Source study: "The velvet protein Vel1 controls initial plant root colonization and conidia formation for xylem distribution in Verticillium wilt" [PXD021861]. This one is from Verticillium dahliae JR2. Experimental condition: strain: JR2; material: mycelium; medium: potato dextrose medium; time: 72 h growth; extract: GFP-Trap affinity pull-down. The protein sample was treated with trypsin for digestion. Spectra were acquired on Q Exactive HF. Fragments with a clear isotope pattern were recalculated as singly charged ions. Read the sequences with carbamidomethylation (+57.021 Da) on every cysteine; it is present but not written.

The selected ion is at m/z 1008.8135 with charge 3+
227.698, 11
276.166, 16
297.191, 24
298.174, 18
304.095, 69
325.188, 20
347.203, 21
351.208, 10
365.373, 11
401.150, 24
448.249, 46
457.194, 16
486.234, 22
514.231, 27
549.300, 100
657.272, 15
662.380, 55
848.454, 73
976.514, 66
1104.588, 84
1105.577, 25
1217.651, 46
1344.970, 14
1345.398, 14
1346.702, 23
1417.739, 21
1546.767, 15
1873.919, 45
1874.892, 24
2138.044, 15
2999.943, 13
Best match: [Acetyl]-M[Oxidation]NPISANTYTPTEEAEIQQWLTTATR [confident, 99%]
PTMs: acetylation on the N-terminus and oxidation on M1 | Precursor error: +0.1 ppm | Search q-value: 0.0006 | Precursor neutral mass: 3023.419 Da | Residues the ladder does not order: M1-N2, S5-T8, Y9-T10, P11-E13, T25-R26
Annotation: {"276.166": "y2", "347.203": "y3", "448.249": "y4", "549.300": "y5", "662.380": "y6", "848.454": "y7", "976.514": "y8", "1104.588": "y9", "1217.651": "y10", "1346.702": "y11", "1417.739": "y12", "1546.767": "y13", "1873.919": "y16", "2138.044": "y18", "304.095": "b2", "401.150": "b3", "514.231": "b4", "486.234": "a4", "298.174": "internal-PIS", "325.188": "internal-NPI", "457.194": "internal-PTEE", "657.272": "internal-PTEEAE"}